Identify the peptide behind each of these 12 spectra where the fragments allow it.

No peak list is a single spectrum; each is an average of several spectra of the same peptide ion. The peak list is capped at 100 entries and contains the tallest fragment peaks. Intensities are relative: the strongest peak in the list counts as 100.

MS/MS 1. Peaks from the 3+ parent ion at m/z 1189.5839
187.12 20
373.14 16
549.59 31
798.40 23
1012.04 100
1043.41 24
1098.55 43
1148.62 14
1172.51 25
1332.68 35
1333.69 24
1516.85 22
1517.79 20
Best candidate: LFARPDVAIDAYIVPSQDAHQSEFIAEC(cam)FTR
Estimated probability: 0.60
Lower-ranked matches: none in contention
Fragment ions:
549.59: b10++
798.40: y13++
1012.04: y17++
1043.41: y8+
1098.55: b10+
1172.51: y9+
1332.68: b12+
1333.69: b12+ 13C
1516.85: a14+

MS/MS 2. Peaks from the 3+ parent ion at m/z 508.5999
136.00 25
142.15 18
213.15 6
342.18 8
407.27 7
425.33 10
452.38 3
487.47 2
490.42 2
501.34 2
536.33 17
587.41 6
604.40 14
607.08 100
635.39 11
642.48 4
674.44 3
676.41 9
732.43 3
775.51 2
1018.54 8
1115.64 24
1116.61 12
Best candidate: LTPPPDEVYSLHR
Estimated probability: 0.90
Lower-ranked matches: none in contention
Calculated monoisotopic mass: 1522.7780 Da; Bond coverage: 4 of 12
Fragment ions:
136.00: imm(Y)
213.15: y3++
407.27: y3-H2O+
425.33: y3+
452.38: y7++
607.08: y10++ or b11++
732.43: b7-H2O+
1018.54: y8+
1115.64: y9+
1116.61: y9+ 13C

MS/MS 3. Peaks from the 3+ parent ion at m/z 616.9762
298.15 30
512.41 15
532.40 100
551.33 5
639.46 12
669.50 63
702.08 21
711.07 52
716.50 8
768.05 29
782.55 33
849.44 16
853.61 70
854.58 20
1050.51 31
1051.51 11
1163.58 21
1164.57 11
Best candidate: QWNSDDHLALHFPIR
Estimated probability: 0.90
Lower-ranked matches: none in contention
Calculated monoisotopic mass: 1847.9067 Da; Bond coverage: 6 of 14
Fragment ions:
298.15: b2-NH3+
512.41: y13+++
532.40: y4+
669.50: y5+
702.08: y12-H2O++
711.07: y12++
768.05: y13++
782.55: y6+
853.61: y7+
854.58: y7+ 13C
1163.58: b10-NH3+
1164.57: b10-NH3+ 13C

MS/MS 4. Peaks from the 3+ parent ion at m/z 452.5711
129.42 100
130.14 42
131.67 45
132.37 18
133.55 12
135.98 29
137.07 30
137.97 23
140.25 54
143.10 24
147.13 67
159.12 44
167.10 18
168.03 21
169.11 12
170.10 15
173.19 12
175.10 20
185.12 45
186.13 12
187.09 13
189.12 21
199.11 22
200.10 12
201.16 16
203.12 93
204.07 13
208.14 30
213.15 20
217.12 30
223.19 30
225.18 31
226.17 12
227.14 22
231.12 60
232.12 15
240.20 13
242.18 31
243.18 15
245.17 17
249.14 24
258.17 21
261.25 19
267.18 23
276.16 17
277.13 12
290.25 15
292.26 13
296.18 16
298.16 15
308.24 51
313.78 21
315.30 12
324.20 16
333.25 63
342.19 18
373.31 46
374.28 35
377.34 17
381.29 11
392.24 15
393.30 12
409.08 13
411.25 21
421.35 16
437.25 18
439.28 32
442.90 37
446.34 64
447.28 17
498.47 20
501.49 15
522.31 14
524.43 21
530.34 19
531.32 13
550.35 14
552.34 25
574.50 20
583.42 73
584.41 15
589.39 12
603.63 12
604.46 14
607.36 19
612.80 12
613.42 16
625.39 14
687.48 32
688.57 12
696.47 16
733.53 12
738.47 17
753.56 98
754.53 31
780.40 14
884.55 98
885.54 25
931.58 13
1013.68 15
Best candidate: LQTEMGLHIGEK
Estimated probability: 0.99
Lower-ranked matches: none in contention
Calculated monoisotopic mass: 1354.6915 Da; Bond coverage: 9 of 11
Fragment ions:
147.13: y1+
225.18: b2-NH3+
242.18: b2+
258.17: y2-H2O+
276.16: y2+
333.25: y3+
377.34: y7++
442.90: y8++
446.34: y4+
447.28: y4+ 13C
583.42: y5+
584.41: y5+ 13C
696.47: y6+
753.56: y7+
754.53: y7+ 13C
884.55: y8+
885.54: y8+ 13C

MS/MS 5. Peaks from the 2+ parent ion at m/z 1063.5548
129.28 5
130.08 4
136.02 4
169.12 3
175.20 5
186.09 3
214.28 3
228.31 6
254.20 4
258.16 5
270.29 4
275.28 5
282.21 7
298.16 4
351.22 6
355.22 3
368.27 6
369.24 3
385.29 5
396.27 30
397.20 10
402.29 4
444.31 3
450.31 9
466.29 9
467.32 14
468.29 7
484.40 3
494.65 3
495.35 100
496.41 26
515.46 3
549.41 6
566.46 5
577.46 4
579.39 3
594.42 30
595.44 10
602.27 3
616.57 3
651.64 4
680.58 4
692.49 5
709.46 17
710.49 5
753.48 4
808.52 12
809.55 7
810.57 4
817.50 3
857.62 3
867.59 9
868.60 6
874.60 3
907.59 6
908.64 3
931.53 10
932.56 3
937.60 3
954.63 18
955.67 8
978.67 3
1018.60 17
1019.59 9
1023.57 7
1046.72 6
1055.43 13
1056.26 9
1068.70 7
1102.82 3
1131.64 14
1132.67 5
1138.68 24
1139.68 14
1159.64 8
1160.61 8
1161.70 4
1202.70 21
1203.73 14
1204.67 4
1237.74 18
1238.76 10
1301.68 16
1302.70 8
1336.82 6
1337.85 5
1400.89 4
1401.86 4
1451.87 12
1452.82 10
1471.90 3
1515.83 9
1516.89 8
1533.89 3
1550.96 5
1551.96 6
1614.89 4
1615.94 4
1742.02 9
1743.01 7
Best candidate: QGLNVVDVVALSGGHTIGM(ox)SR
Estimated probability: 0.99
Lower-ranked matches: none in contention
Calculated monoisotopic mass: 2125.0950 Da; Bond coverage: 14 of 20
Fragment ions:
169.12: b2-NH3+
175.20: y1+
186.09: b2+
282.21: b3-NH3+
385.29: a4+
396.27: b4-NH3+
397.20: b4-NH3+ 13C
466.29: y4+
484.40: a5+
495.35: b5-NH3+
496.41: b5-NH3+ 13C
566.46: y11++
579.39: y5+
594.42: b6-NH3+
595.44: b6-NH3+ 13C
709.46: b7-NH3+
710.49: b7-NH3+ 13C
808.52: b8-NH3+
809.55: b8-NH3+ 13C
817.50: y7+
874.60: y8+
907.59: b9-NH3+
908.64: b9-NH3+ 13C
931.53: y9+
932.56: y9+ 13C
978.67: b10-NH3+
1018.60: y10+
1019.59: y10+ 13C
1055.43: prec-NH3++
1131.64: y11+
1132.67: y11+ 13C
1202.70: y12+
1203.73: y12+ 13C
1301.68: y13+
1302.70: y13+ 13C
1400.89: y14+
1401.86: y14+ 13C
1515.83: y15+
1516.89: y15+ 13C
1614.89: y16+
1615.94: y16+ 13C

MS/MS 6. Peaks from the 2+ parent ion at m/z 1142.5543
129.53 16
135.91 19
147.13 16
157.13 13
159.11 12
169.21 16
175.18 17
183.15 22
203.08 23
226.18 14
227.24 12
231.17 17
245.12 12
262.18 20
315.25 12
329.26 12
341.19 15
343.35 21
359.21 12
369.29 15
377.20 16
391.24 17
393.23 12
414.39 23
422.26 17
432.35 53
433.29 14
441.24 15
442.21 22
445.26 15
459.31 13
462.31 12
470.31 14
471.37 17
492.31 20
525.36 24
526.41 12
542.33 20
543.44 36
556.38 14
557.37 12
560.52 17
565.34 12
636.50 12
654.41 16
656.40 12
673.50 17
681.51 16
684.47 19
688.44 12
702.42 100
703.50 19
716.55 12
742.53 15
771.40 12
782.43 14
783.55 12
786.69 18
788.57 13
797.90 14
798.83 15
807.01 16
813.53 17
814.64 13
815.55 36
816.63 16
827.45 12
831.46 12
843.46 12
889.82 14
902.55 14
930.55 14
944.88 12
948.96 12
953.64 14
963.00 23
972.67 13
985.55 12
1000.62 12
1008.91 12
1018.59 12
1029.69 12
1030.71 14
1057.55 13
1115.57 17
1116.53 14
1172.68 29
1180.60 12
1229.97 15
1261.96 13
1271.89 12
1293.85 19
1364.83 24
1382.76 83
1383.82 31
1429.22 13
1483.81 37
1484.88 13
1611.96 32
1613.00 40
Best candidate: MVEPSSGITPLGGDLQPLDDDK
Estimated probability: 0.99
Lower-ranked matches: none in contention
Calculated monoisotopic mass: 2283.0940 Da; Bond coverage: 12 of 21
Fragment ions:
147.13: y1+
231.17: b2+
262.18: y2+
359.21: y3-H2O+
377.20: y3+
492.31: y4+
688.44: b7+
702.42: y6+
703.50: y6+ 13C
742.53: y14++
827.45: y16++
902.55: b9+
1115.57: y10+
1116.53: y10+ 13C
1172.68: y11+
1382.76: y13+
1383.82: y13+ 13C
1483.81: y14+
1484.88: y14+ 13C

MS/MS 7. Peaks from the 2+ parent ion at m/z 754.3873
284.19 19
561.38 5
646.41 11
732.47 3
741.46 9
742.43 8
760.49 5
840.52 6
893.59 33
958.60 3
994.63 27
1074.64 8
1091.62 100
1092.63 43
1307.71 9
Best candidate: LSTDPTTTNMLVSK
Estimated probability: 0.90
Lower-ranked matches: none in contention
Calculated monoisotopic mass: 1506.7600 Da; Bond coverage: 4 of 13
Fragment ions:
284.19: b3-H2O+
893.59: y8+
994.63: y9+
1074.64: y10-NH3+
1091.62: y10+
1092.63: y10+ 13C
1307.71: y12+

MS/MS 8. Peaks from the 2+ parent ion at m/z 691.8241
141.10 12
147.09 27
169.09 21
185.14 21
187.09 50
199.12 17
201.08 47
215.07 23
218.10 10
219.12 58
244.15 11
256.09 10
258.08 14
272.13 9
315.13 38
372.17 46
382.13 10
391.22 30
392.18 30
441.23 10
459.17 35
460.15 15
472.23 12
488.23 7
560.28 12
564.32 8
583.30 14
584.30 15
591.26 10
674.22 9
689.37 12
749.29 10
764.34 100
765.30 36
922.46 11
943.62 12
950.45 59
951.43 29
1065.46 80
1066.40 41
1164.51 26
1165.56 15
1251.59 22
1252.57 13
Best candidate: MSVDWAFSSGPAK
Estimated probability: 0.99
Lower-ranked matches: none in contention
Calculated monoisotopic mass: 1381.6336 Da; Bond coverage: 10 of 12
Fragment ions:
147.09: y1+
201.08: b2-H2O+ or y2-NH3+
218.10: y2+
219.12: b2+
315.13: y3+
372.17: y4+
441.23: y5-H2O+
459.17: y5+
460.15: y5+ 13C
591.26: a5+
764.34: y8+
765.30: y8+ 13C
950.45: y9+
951.43: y9+ 13C
1065.46: y10+
1066.40: y10+ 13C
1164.51: y11+
1165.56: y11+ 13C
1251.59: y12+
1252.57: y12+ 13C

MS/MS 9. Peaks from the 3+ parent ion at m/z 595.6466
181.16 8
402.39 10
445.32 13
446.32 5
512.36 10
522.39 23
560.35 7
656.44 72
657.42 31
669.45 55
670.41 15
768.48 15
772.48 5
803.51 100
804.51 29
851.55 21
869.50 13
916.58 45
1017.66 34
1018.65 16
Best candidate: PLVDPM(ox)VTLFGSVHEK
Estimated probability: 0.90
Lower-ranked matches: none in contention
Calculated monoisotopic mass: 1783.9179 Da; Bond coverage: 7 of 15
Fragment ions:
402.39: y7++
512.36: y4+
522.39: b5+
656.44: y6+
657.42: y6+ 13C
669.45: b6+
670.41: b6+ 13C
768.48: b7+
803.51: y7+
804.51: y7+ 13C
851.55: b8-H2O+
869.50: b8+
916.58: y8+
1017.66: y9+
1018.65: y9+ 13C

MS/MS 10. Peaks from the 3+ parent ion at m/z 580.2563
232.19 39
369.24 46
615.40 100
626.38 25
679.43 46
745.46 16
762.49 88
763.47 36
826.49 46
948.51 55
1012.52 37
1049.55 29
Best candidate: NHPNYTWFM(ox)YHGR
Estimated probability: 0.99
Lower-ranked matches: none in contention
Calculated monoisotopic mass: 1737.7470 Da; Bond coverage: 6 of 12
Fragment ions:
232.19: y2+
369.24: y3+
626.38: b5+
679.43: y5+
745.46: b11-H2O++
826.49: y6+
1012.52: y7+

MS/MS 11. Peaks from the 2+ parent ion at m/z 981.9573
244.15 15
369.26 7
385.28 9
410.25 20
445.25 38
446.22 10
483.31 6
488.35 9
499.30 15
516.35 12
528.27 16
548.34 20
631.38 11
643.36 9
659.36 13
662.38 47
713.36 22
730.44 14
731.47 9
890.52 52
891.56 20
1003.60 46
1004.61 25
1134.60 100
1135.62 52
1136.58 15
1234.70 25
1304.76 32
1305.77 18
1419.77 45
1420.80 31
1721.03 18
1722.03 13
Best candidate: NQSDVDAVMLDIDGTQNK
Estimated probability: 0.99
Lower-ranked matches: none in contention
Calculated monoisotopic mass: 1961.9000 Da; Bond coverage: 9 of 17
Fragment ions:
244.15: y2-NH3+
445.25: b4+
446.22: b4+ 13C
516.35: a5+
631.38: a6+
659.36: b6+
662.38: y6+
713.36: b7-NH3+
730.44: b7+
890.52: y8+
891.56: y8+ 13C
1003.60: y9+
1004.61: y9+ 13C
1134.60: y10+
1135.62: y10+ 13C
1304.76: y12+
1305.77: y12+ 13C
1419.77: y13+
1420.80: y13+ 13C
1721.03: y16+
1722.03: y16+ 13C

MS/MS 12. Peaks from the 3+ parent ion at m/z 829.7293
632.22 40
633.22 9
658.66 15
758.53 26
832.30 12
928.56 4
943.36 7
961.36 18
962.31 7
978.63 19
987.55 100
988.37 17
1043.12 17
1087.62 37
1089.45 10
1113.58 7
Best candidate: LTVAEPSKEENAEKEEAPASDDK
Estimated probability: 0.90
Lower-ranked matches: none in contention
Calculated monoisotopic mass: 2486.1660 Da; Bond coverage: 7 of 22
Fragment ions:
632.22: y6+
633.22: y6+ 13C
658.66: y18+++
758.53: y21+++ or y14-NH3++
832.30: y8+
928.56: b17++
943.36: y9-H2O+
961.36: y9+
962.31: y9+ 13C
978.63: y18-H2O++
987.55: y18++
1043.12: y19-H2O++
1087.62: y20++
1089.45: y10+
1113.58: b21++

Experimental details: The sample was taken from Zea mays. Method used for fragmentation: HCD. Low-resolution MS/MS; allow 0.5 m/z on fragment masses.